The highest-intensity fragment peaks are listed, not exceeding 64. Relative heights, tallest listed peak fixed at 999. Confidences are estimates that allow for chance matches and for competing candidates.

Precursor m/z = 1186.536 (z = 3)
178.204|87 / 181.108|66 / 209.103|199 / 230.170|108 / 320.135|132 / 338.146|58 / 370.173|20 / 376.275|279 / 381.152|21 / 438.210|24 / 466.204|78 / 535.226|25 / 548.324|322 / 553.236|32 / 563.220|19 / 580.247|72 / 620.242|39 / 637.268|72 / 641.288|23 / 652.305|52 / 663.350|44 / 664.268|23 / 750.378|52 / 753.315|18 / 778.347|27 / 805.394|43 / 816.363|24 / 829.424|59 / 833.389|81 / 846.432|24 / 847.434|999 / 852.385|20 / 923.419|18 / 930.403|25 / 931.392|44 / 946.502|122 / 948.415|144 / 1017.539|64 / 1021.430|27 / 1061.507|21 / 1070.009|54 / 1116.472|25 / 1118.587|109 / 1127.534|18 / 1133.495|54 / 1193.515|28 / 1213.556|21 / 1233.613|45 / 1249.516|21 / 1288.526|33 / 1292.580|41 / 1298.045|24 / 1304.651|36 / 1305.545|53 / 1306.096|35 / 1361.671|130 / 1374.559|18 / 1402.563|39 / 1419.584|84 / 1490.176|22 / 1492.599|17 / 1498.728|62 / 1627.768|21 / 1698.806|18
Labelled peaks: y1 = 376.275; y3 = 548.324; y4 = 663.350; y5 = 750.378; y6 = 847.434; y7 = 946.502; y8 = 1017.539; y9 = 1118.587; y10 = 1233.613; y11 = 1304.651; y12 = 1361.671; y13 = 1498.728; y14 = 1627.768; y15 = 1698.806; y20^2 = 1070.009; b2 = 209.103; b3 = 338.146; b4 = 466.204; b5 = 580.247; b6 = 637.268; b8 = 833.389; b9 = 948.415; b11 = 1133.495; b13 = 1305.545; b14 = 1419.584; b19^2 = 930.403; y6-H2O = 829.424; b3-H2O = 320.135; b5-NH3 = 563.220; b6-NH3 = 620.242; b8-NH3 = 816.363; b9-NH3 = 931.392; b11-NH3 = 1116.472; b13-NH3 = 1288.526; b14-NH3 = 1402.563; b21-H2O^2 = 1021.430; b27-NH3^2 = 1298.045; a2 = 181.108; a4 = 438.210; a8 = 805.394; int PGSQ = 370.173; int HGAD = 381.152; tag ion = 230.170
Interpretation: HAEQNGPVDGQGDNPGSQAAEHGADTAVPSDGDK[TMT6plex]
Estimated confidence: 99%
Mods: a TMT 6/10/11-plex tag on K34; Chemical formula: C141[13C]4H222N45[15N]O59; Calculated mass: 3556.5890 Da; Explained intensity: 87%; Cleavages seen: 24 of 33; Organism: Mus musculus; Neutral mass: 3556.586 Da

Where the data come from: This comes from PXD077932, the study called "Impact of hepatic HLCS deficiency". Source organism: Mus musculus. Sample conditions: run type: fraction series; material: liver; genotype: Hlcs floxed; time: 24 h fasted; tmt mix: eGFP-injected control and iCre-injected Hlcs liver knockout; fraction: 24. The protease here was trypsin. Instrument: Orbitrap Fusion Lumos, HCD.